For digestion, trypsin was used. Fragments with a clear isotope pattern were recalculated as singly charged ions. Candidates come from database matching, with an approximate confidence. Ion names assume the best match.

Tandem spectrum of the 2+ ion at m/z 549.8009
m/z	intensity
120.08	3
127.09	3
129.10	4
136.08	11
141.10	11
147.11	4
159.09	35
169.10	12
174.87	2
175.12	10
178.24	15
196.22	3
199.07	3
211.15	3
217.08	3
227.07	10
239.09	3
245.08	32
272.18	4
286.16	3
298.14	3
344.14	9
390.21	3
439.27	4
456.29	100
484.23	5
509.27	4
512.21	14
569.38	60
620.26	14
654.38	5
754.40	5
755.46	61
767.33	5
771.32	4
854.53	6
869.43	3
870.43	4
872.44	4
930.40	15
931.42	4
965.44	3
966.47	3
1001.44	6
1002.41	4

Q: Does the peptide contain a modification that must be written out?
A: No, none.

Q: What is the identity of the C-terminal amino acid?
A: Arginine, written R.

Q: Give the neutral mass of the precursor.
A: 1097.587 Da, calculated as (m/z − 1.00728) × 2.

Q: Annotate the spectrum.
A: [(159.09, "immonium W"), (175.12, "y1"), (211.15, "int. LP"), (217.08, "a2"), (227.07, "b2-H2O"), (245.08, "b2"), (286.16, "int. VW"), (344.14, "b3"), (439.27, "y4-NH3"), (456.29, "y4"), (512.21, "b4-H2O"), (569.38, "y5"), (755.46, "y6"), (854.53, "y7")]

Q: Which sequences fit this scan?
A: EDVWLPIAR
Confidence in the match: very strong, 99%